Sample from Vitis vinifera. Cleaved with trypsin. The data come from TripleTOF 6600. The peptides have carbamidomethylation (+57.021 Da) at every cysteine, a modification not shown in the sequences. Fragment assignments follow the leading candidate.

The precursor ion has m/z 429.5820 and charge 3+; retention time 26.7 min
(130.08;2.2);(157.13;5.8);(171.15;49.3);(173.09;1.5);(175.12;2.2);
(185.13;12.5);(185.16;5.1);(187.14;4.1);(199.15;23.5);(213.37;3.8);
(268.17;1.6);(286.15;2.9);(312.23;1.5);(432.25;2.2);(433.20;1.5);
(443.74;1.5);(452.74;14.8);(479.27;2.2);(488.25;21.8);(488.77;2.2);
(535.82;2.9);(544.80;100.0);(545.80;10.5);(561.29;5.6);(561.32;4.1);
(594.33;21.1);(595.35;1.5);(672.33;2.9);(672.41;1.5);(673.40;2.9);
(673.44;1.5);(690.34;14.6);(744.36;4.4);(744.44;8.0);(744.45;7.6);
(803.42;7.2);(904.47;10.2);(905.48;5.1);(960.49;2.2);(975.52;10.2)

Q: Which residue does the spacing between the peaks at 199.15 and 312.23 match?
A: Gap of 113.08 observed, consistent with residue mass 113.08 for leucine or isoleucine (L/I).

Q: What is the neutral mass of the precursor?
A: Using (m/z − 1.00728) × 3, the mass is 1285.724 Da.

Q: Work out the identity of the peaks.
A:
544.80,y9(2+)
171.15,a2
199.15,b2
488.25,y8(2+)
594.33,y10(2+)
452.74,y7(2+)
690.34,y5
185.13,internal LA
904.47,y7
975.52,y8
803.42,y6
157.13,internal LA-CO
561.29,y4
905.48,y7 isotope
286.15,internal ER
672.33,y5-H2O
130.08,y1-NH3
432.25,y3
173.09,internal AT
312.23,b3
443.74,y7-H2O(2+)

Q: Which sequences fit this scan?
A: VVLATLEEREK, 99%